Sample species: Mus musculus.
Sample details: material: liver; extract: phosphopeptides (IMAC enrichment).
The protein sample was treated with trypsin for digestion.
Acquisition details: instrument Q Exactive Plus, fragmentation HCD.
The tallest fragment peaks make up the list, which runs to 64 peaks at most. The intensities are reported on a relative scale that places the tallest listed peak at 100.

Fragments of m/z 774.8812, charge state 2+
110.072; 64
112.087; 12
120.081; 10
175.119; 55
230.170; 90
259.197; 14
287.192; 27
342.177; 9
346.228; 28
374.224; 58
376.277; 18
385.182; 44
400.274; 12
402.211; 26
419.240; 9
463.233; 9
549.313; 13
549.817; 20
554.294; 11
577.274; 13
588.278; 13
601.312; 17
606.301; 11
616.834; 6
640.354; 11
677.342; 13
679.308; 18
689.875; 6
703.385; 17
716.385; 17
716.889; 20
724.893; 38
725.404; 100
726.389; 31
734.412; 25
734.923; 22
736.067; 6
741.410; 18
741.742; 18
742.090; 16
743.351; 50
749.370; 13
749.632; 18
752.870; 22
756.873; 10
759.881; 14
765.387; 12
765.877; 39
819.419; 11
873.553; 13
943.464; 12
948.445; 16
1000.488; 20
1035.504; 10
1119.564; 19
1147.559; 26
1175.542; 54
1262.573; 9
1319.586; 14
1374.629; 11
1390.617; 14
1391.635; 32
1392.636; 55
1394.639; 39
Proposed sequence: (+229.16)-GSP(+15.99)GGP(+15.99)GTAGFP(+15.99)GGR 70%
Measured neutral mass: 1547.748 Da
Interpreted peaks:
ion	m/z
immonium R-NH3	112.09
immonium F	120.08
y1	175.12
cleaved tag	230.17
a1	259.20
b1	287.19
a2	346.23
b2	374.22
y4-NH3	385.18
y4	402.21
y13(2+)	588.28
b5	601.31
y6	606.30
y7	677.34
precursor-H2O(2+)	765.88
b9	943.46
y10	948.45
b10	1000.49
a11	1119.56
b11	1147.56
y13	1175.54
y14	1262.57
b14	1374.63